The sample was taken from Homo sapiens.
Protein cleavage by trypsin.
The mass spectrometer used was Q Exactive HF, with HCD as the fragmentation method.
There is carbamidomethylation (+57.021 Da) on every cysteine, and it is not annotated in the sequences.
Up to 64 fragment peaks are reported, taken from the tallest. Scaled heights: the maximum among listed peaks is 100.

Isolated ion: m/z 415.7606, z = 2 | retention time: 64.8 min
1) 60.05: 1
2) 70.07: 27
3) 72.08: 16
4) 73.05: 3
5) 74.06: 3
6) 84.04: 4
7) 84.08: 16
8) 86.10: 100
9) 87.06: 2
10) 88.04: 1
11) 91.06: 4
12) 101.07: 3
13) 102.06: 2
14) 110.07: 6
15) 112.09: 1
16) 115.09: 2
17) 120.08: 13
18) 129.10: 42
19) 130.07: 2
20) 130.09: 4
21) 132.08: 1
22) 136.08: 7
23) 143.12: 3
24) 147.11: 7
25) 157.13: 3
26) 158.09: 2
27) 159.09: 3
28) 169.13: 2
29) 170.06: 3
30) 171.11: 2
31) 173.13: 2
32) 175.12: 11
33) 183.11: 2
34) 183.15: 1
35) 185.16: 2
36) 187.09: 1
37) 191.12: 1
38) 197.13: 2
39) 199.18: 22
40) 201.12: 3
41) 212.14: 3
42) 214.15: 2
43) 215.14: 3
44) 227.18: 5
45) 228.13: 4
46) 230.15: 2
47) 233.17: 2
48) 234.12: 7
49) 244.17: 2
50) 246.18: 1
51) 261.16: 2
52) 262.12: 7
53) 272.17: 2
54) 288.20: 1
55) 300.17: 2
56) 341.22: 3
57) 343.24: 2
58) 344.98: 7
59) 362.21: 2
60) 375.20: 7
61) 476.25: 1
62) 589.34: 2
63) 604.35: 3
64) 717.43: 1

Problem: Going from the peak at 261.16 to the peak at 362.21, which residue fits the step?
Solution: The spacing of 101.05 matches threonine (T), whose residue mass is 101.05.

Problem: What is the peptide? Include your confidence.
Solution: LLNKTNK
Match confidence: probable, 95%

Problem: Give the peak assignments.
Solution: 74.06 is T immonium; 84.08 is K-NH3 immonium; 86.10 is L/I immonium; 87.06 is N immonium; 129.10 is y1-H2O; 130.09 is y1-NH3; 147.11 is y1; 199.18 is a2; 227.18 is b2; 261.16 is y2; 341.22 is b3; 362.21 is y3; 604.35 is y5; 717.43 is y6